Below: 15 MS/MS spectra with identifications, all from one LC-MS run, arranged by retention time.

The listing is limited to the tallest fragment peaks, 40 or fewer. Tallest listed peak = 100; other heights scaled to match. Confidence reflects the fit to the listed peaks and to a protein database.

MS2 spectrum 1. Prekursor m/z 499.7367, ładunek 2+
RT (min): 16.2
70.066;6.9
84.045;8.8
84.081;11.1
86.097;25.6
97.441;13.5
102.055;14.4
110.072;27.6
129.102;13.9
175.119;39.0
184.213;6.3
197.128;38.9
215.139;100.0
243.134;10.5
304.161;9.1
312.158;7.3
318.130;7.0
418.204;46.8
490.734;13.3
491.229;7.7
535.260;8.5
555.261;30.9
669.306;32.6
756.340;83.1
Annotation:
175.119	y1
304.161	y2
418.204	y3
555.261	y4
669.306	y5
756.340	y6
243.134	b2
312.158	b3-H2O
102.055	a1
215.139	a2
490.734	prec-H2O++
84.045	imm E-H2O
86.097	imm L/I
110.072	imm H
Top hit: ELSNHNER
Certainty: 99%
Not ruled out: none
Modifications: none
Cleavages seen: 6 of 7
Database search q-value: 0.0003

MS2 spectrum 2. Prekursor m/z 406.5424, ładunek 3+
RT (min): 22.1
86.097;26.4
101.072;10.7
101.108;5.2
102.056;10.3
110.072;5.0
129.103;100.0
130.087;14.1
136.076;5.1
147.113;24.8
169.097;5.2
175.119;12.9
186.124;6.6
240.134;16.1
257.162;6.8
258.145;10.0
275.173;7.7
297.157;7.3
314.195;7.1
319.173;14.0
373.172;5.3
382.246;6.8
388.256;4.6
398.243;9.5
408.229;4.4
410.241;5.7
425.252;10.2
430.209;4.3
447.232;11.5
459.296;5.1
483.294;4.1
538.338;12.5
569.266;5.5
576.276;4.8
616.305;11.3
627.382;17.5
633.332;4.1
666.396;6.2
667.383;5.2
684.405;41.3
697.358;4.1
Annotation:
175.119	y1
319.173	y3
447.232	y4
576.276	y5
430.209	y4-NH3
86.097	imm L/I
101.072	imm Q
101.108	imm K
102.056	imm E
Top hit: IKESPSEQGSR
Certainty: 90%
Not ruled out: none
Modifications: none
Cleavages seen: 4 of 10
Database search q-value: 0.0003
Source protein: Calmin (Clmn, Q8C5W0)
Taxon: Mus musculus
Probable second peptide in the scan: KGPAAIQK, 2+, precursor 406.75. Ions: y1 147.113, b2 186.124, y2 275.173, y3 388.256, b5 425.252, y4 459.296, b6 538.338, y6 627.382, b7 666.396, y7 684.405

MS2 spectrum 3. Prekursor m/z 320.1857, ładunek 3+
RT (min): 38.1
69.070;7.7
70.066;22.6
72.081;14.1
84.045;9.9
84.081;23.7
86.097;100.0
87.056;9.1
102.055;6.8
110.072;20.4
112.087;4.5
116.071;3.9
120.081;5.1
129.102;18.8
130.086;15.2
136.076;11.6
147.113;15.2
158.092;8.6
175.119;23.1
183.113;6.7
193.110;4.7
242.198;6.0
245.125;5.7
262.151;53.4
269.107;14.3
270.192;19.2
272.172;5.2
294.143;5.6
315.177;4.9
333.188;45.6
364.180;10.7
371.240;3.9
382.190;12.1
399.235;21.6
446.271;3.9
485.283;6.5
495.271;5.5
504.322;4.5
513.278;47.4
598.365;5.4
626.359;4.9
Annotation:
175.119	y1
262.151	y2
333.188	y3
446.271	y4
270.192	b2
399.235	b3
513.278	b4
626.359	b5
158.092	y1-NH3
245.125	y2-NH3
315.177	y3-H2O
495.271	b4-H2O
242.198	a2
371.240	a3
485.283	a4
598.365	a5
84.045	imm E-H2O
86.097	imm L/I
87.056	imm N
102.055	imm E
112.087	imm R-NH3
Top hit: RLENLASR
Certainty: 99%
Not ruled out: none
Modifications: none
Cleavages seen: 6 of 7
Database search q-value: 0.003
Source protein: Unconventional myosin-XVIIIa (Myo18a, Q9JMH9)
Taxon: Mus musculus

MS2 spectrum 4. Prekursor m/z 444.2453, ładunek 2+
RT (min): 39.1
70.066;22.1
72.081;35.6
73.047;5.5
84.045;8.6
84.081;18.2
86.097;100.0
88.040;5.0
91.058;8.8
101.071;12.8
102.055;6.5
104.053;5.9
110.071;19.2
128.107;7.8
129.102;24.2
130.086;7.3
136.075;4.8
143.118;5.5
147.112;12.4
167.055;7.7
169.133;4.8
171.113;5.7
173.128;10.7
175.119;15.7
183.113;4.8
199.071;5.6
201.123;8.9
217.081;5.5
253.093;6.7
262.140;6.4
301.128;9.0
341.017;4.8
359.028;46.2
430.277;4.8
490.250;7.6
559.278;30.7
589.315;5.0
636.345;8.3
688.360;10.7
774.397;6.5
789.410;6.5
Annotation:
147.112	y1
262.140	y2
490.250	y4
589.315	y5
774.397	y7
171.113	b2
129.102	y1-H2O
130.086	y1-NH3
143.118	a2
72.081	imm V
84.045	imm E-H2O
84.081	imm K-NH3
86.097	imm L/I
88.040	imm D
101.071	imm Q
102.055	imm E
Top hit: LGQVVEDK
Certainty: 99%
Not ruled out: none
Modifications: none
Cleavages seen: 6 of 7
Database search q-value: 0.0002

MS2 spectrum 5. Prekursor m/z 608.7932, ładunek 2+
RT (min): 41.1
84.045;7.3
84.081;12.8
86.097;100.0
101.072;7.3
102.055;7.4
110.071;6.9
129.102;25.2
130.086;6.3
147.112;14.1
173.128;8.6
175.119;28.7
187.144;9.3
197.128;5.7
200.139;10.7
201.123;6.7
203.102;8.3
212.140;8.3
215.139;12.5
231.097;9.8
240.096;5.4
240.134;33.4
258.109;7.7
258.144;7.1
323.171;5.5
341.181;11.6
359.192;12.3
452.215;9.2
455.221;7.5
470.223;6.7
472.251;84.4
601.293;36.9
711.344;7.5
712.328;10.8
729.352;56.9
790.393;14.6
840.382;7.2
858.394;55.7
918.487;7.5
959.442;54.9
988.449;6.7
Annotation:
175.119	y1
472.251	y4
601.293	y5
729.352	y6
858.394	y7
959.442	y8
258.144	b3
359.192	b4
455.221	y4-NH3
711.344	y6-H2O
712.328	y6-NH3
840.382	y7-H2O
240.134	b3-H2O
341.181	b4-H2O
470.223	b5-H2O
173.128	int. SL-CO
187.144	int. LT-CO
197.128	int. LT-H2O
201.123	int. SL
203.102	int. TE-CO
215.139	int. LT
231.097	int. TE
240.096	int. EQ-H2O
258.109	int. EQ
84.045	imm E-H2O
86.097	imm L/I
101.072	imm Q
102.055	imm E
Top hit: GSLTEQEPAER
Certainty: 99%
Not ruled out: none
Modifications: none
Cleavages seen: 6 of 10
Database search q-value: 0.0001
Source protein: Protein phosphatase 1 regulatory subunit 12B (Ppp1r12b, Q8BG95)
Taxon: Mus musculus

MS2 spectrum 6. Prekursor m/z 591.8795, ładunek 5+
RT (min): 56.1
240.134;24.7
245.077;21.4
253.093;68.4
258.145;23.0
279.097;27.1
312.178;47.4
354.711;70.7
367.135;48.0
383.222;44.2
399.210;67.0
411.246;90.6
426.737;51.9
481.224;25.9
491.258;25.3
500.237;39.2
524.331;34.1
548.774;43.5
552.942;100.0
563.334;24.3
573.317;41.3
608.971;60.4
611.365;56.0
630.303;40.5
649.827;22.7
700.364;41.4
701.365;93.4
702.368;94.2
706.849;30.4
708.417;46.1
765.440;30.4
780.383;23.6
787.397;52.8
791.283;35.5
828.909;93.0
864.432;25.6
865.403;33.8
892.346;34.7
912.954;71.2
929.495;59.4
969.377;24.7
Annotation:
312.178	y2
399.210	y3
649.827	y11++
706.849	y12++
780.383	y13++
828.909	y14++
552.942	y14+++
864.432	y15++
912.954	y16++
608.971	y16+++
258.145	b3
892.346	b10
240.134	b3-H2O
Top hit: VASASGGSC(cam)DAPAPAPFNHRPGSHLDSHR
Certainty: 90%
Not ruled out: none
Modifications: carbamidomethylation on C9
Cleavages seen: 10 of 28
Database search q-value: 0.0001

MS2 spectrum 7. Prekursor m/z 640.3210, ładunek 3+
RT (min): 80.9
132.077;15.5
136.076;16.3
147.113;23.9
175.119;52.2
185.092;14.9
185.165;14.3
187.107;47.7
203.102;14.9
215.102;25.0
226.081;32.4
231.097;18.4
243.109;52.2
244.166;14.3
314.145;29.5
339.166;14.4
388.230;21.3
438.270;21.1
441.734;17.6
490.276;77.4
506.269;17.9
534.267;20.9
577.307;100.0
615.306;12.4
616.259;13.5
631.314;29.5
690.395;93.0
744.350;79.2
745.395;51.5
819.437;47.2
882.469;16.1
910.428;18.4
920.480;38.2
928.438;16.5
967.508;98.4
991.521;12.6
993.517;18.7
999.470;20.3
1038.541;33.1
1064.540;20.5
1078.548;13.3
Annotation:
175.119	y1
490.276	y4
577.307	y5
690.395	y6
819.437	y7
920.480	y8
991.521	y9
1078.548	y10
615.306	b7
744.350	b8
928.438	b10
999.470	b11
910.428	b10-H2O
185.092	int. PS
203.102	int. TE-CO
231.097	int. TE
Top hit: KPGSSASEPSATELSPAFR
Certainty: 99%
Not ruled out: none
Modifications: none
Cleavages seen: 10 of 18
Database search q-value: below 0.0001
Source protein: Proline rich 36 (Prr36, E9PV26)
Taxon: Mus musculus

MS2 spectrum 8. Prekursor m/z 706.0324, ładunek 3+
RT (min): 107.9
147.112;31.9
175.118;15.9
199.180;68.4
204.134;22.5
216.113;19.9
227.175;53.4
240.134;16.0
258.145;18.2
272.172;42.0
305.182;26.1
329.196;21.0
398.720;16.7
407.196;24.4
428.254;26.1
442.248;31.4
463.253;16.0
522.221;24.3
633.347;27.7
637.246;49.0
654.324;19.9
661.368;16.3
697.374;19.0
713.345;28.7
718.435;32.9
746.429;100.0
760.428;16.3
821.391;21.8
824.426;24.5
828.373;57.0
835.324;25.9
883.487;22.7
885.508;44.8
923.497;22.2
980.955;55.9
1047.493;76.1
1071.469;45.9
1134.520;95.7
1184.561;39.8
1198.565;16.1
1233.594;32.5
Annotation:
175.118	y1
272.172	y2
821.391	y6
1047.493	y8
1134.520	y9
1233.594	y10
633.347	b6
746.429	b7
883.487	b8
442.248	b8++
718.435	a7
Top hit: RPPAPNLHVSPELFC(cam)EPR
Certainty: 90%
Not ruled out: none
Modifications: carbamidomethylation on C15
Cleavages seen: 8 of 17
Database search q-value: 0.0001
Source protein: Adhesion G protein-coupled receptor L1 (Adgrl1, Q80TR1)
Taxon: Mus musculus

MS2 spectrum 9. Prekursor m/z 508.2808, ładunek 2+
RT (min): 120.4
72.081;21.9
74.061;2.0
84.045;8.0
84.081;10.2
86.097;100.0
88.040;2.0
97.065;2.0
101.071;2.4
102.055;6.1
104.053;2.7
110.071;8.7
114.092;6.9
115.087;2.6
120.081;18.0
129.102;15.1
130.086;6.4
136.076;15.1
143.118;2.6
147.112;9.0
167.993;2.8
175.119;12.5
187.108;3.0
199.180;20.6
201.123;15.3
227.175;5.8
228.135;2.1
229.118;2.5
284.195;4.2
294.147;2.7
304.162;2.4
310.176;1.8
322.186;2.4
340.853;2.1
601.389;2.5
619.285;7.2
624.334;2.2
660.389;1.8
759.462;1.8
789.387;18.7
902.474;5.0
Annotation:
175.119	y1
304.162	y2
619.285	y4
789.387	y6
902.474	y7
227.175	b2
284.195	b3
199.180	a2
84.045	imm E-H2O
86.097	imm L/I
102.055	imm E
Top hit: LLGLWEER
Certainty: 99%
Not ruled out: none
Modifications: none
Cleavages seen: 6 of 7
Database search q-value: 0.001
Source protein: Spectrin beta chain (Sptbn4, Q8VIE5)
Taxon: Mus musculus

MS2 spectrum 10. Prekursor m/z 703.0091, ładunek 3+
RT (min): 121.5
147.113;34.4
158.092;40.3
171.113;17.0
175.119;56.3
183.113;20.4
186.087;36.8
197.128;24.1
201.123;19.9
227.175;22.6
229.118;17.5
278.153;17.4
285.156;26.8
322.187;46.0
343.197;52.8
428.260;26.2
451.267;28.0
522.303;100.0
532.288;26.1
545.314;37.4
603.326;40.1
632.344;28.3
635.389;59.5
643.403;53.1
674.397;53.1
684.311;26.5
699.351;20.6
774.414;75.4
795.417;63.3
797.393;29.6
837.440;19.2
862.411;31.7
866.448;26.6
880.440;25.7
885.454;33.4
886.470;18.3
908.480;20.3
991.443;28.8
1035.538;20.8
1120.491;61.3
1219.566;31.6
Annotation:
147.113	y1
278.153	y2
545.314	y5
632.344	y6
774.414	y8
684.311	b6
797.393	b7
885.454	y9-NH3
880.440	b8-H2O
343.197	int. QLT
Top hit: SSMHLQLTC(cam)FQAASPAVMK
Certainty: 90%
Not ruled out: none
Modifications: carbamidomethylation on C9
Cleavages seen: 7 of 18
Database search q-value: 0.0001
Source protein: Exocyst complex component 2 (Exoc2, Q9D4H1)
Taxon: Mus musculus
Probable second peptide in the scan: NAVEEYVYDFR, 2+, precursor 702.82. Ions: y1 175.119, b2 186.087, b3 285.156, y2 322.187, y5 699.351, y6 862.411, y8 1120.491, y9 1219.566

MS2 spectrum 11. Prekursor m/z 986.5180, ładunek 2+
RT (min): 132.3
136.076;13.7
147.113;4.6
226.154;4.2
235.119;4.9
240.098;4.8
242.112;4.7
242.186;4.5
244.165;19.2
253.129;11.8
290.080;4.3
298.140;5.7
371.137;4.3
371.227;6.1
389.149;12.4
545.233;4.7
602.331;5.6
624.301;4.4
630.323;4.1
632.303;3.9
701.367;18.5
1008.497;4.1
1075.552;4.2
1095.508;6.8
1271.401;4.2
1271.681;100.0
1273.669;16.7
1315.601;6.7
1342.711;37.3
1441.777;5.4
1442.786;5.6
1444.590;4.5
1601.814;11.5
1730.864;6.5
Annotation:
1075.552	y9
1271.681	y11
1342.711	y12
1441.777	y13
1601.814	y14
1730.864	y15
242.186	b2
371.227	b3
630.323	b5
701.367	b6
602.331	a5
290.080	int. EC(cam)
371.137	int. EC(cam)V-H2O
389.149	int. EC(cam)V
1442.786	y13 isotope
Top hit: LKEC(cam)VAPVLNVLTEC(cam)AR
Certainty: 90%
Not ruled out: none
Modifications: carbamidomethylation on C4 and carbamidomethylation on C15
Cleavages seen: 6 of 16
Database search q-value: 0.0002
Source protein: Chaperone Ric-8A (Ric8a, Q3TIR3)
Taxon: Mus musculus

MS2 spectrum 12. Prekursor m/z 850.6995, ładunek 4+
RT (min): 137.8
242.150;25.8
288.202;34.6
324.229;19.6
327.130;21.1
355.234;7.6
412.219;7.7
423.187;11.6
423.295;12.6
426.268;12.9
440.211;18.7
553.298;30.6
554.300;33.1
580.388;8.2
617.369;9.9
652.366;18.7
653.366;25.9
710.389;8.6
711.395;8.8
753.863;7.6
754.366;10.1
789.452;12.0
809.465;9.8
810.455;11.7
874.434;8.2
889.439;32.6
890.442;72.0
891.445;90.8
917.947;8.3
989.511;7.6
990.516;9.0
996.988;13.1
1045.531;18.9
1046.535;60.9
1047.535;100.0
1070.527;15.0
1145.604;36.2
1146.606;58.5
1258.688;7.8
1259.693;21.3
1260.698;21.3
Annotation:
288.202	y2
753.863	y12++
874.434	y14++
917.947	y15++
996.988	y17++
1070.527	y18++
242.150	b3
355.234	b4
426.268	b5
890.442	y7-H2O
754.366	y12++ isotope
Top hit: GALLAVKPLGPTAAFSASQIPSEREDVQYDLR
Certainty: 90%
Not ruled out: none
Modifications: none
Cleavages seen: 9 of 31
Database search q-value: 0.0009
Source protein: Phosphatidylinositol 4-phosphate 5-kinase type-1 gamma (Pip5k1c, O70161)
Taxon: Mus musculus

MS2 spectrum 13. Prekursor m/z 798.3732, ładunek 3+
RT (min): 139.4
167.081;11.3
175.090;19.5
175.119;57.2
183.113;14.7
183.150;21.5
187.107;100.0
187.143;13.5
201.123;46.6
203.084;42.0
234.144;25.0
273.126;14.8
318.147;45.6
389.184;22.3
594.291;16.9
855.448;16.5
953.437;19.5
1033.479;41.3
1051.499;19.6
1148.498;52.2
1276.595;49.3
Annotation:
234.144	y2
594.291	y5
1033.479	y8
1148.498	y9
1276.595	y10
953.437	y16++
187.107	b2
318.147	b3
389.184	b4
175.090	int. MA-CO
183.113	int. VT-H2O
201.123	int. VT
203.084	int. MA
Top hit: SVMAVTADDNLKDYFEC(cam)SLSK
Certainty: 90%
Not ruled out: none
Modifications: carbamidomethylation on C17
Cleavages seen: 9 of 20
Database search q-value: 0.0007
Source protein: Phosphodiesterase (Pde4b, B1AWC9)
Taxon: Mus musculus

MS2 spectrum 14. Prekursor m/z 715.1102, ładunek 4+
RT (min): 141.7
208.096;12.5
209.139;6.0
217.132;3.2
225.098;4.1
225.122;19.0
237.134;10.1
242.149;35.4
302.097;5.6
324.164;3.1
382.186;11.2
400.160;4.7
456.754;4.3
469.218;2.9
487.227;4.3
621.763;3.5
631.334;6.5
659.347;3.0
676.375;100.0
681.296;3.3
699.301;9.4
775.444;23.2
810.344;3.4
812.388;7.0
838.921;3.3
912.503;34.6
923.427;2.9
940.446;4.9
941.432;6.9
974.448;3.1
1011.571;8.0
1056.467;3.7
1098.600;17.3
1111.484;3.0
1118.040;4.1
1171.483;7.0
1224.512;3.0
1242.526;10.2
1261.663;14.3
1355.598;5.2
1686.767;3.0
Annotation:
676.375	y6
775.444	y7
912.503	y8
456.754	y8++
1011.571	y9
1098.600	y10
1261.663	y11
631.334	y11++
1118.040	y20++
242.149	b2
940.446	b8
659.347	y6-NH3
225.122	b2-NH3
923.427	b8-NH3
209.139	int. VH-CO
225.098	int. HS
237.134	int. VH
302.097	int. DDA
324.164	int. SVH
382.186	int. PFH
469.218	int. PFHS
487.227	int. YSVH
Top hit: LQPFHSTELEDDAIYSVHVPAGLYR
Certainty: 90%
Not ruled out: none
Modifications: none
Cleavages seen: 9 of 24
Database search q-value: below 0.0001
Source protein: ARF GTPase-activating protein GIT1 (Git1, Q68FF6)
Taxon: Mus musculus

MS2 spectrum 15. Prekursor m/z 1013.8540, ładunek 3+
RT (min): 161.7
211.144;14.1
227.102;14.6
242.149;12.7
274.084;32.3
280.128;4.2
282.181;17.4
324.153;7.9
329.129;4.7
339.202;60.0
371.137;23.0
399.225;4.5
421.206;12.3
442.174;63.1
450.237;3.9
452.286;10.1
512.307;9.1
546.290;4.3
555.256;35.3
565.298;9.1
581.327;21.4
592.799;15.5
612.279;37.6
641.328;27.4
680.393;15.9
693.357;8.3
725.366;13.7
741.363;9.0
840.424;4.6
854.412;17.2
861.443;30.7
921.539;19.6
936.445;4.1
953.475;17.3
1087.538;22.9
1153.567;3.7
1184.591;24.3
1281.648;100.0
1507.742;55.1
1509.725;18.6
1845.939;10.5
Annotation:
546.290	y5
693.357	y6
861.443	y8
1087.538	y10
1184.591	y11
592.799	y11++
1281.648	y12
641.328	y12++
1507.742	y14
1845.939	y17
274.084	b2
371.137	b3
442.174	b4
555.256	b5
612.279	b6
725.366	b7
854.412	b8
953.475	b9
211.144	int. PL
227.102	int. PE
242.149	int. LQ
282.181	int. PAL
324.153	int. PEP
329.129	int. C(cam)PA
339.202	int. LQP
399.225	int. GLEV
421.206	int. PEPP
452.286	int. LQPL
565.298	int. PLQPE
581.327	int. PALGLE
Top hit: (ac)-AC(cam)PALGLEVLQPLQPEPPPEPAFAEAQK
Certainty: 99%
Not ruled out: none
Modifications: acetylation on the N-terminus and carbamidomethylation on C2
Cleavages seen: 16 of 27
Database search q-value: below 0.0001
Source protein: LIM and calponin homology domains-containing protein 1 (Limch1, Q3UH68)
Taxon: Mus musculus

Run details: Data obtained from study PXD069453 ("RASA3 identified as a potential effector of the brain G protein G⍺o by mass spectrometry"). Sample from Mus musculus. The sample: material: whole brain lysate immunoprecipitate; treatment: anti-Gαo IP, GDP; dose: 100 µM nucleotide; extract: gel plug in-gel tryptic digest. Protein cleavage by trypsin. Instrument used: Q Exactive Plus.